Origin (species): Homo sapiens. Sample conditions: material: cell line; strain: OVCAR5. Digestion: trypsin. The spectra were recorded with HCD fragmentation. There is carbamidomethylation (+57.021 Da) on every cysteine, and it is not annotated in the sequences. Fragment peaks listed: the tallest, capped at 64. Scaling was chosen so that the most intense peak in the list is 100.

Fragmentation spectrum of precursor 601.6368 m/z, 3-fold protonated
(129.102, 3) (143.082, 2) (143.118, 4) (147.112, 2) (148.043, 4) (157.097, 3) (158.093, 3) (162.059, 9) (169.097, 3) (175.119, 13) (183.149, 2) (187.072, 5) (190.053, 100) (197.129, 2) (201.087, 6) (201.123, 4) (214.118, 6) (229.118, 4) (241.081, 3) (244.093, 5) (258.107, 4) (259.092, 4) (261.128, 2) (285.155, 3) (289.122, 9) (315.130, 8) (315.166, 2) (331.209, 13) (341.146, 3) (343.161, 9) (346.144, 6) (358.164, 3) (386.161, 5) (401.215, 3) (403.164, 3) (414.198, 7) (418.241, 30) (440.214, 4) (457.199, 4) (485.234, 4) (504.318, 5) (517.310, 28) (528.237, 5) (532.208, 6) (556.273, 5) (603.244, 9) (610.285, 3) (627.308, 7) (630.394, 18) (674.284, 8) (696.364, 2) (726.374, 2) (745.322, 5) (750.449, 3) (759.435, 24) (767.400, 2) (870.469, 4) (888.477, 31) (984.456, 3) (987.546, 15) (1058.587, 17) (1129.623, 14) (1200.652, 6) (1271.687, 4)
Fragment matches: 175.119 is y1 +R, 331.209 is y3 +GV, 418.241 is y4 +S, 517.310 is y5 +V, 630.394 is y6 +L, 759.435 is y7 +E, 888.477 is y8 +E, 987.546 is y9 +V, 1058.587 is y10 +A, 1129.623 is y11 +A, 1200.652 is y12 +A, 1271.687 is y13 +A, 190.053 is b1 +(ac)-M(ox), 289.122 is b2 +V, 346.144 is b3 +G, 403.164 is b4 +G, 532.208 is b5 +E, 603.244 is b6 +A, 674.284 is b7 +A, 745.322 is b8 +A, 158.093 is y1-NH3, 401.215 is y4-NH3, 870.469 is y8-H2O, 610.285 is b7-CH4SO, 162.059 is a1, 261.128 is a2, 129.102 is VG-CO internal, 143.082 is AA internal, 157.097 is VG internal, 187.072 is GE internal, 201.087 is EA internal, 201.123 is VE-CO internal, 214.118 is VGG internal, 229.118 is VE internal, 241.081 is EE-H2O internal, 244.093 is GGE internal, 258.107 is GEA internal, 259.092 is EE internal, 285.155 is AAAA internal, 315.130 is GGEA internal, 343.161 is VGGE internal, 358.164 is VEE internal
Suggested sequence: (ac)-M(ox)VGGEAAAAVEELVSGVR
Certainty: 99%
Alternatives: none close
Molecular formula: C75H127N21O28S; Calculated monoisotopic mass: 1801.8880 Da; Intensity explained: 85%; Source protein: CDKN2AIP N-terminal-like protein (CDKN2AIPNL, Q96HQ2); Location: 1-18; Precursor neutral mass: 1801.889 Da